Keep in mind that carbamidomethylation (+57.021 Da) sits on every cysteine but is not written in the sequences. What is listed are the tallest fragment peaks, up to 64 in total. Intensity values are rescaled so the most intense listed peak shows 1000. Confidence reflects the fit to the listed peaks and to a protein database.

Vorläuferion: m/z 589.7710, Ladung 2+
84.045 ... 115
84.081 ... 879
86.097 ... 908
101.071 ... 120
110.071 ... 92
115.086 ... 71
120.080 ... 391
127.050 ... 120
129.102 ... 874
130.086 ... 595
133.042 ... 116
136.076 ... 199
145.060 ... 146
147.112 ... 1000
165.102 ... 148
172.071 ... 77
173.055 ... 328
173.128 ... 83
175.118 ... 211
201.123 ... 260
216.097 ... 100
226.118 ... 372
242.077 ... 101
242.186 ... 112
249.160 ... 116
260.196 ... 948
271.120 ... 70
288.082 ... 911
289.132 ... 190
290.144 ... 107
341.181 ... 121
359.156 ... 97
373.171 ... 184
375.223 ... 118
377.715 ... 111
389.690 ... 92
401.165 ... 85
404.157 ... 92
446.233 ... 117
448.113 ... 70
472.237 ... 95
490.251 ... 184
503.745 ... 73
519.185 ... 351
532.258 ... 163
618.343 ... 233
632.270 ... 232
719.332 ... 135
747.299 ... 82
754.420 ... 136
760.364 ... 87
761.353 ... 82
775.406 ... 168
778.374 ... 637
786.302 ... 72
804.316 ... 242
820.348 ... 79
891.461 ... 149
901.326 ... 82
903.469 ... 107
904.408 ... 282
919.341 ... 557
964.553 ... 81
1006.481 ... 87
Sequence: KYSM[Oxidation]YDDLK
How sure: confident
Molecular formula: C52H79N11O18S | Calculated mass: 1177.5325 Da | Mass error: -4.3 ppm | Explained intensity: 45% | Backbone bonds with an ion: 4 of 8 | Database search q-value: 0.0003
Annotation: 84.081: immonium K-NH3 | 86.097: immonium L/I | 129.102: y1-H2O | 130.086: y1-NH3 | 136.076: immonium Y | 147.112: y1 | 242.186: y2-H2O | 260.196: y2 | 375.223: y3 | 472.237: y4-H2O | 490.251: y4 | 786.302: b6-H2O | 804.316: b6 | 901.326: b7-H2O | 919.341: b7

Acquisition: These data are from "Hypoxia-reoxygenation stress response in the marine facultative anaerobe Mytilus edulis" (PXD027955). Species of origin: Mytilus edulis. Conditions of this sample: material: digestive gland mitochondria; extract: phosphoprotein enrichment; treatment: hypoxia-reoxygenation (10 min anoxia, 15 min reoxygenation). Digestion was done with trypsin. Measurements were performed with Q Exactive as the instrument.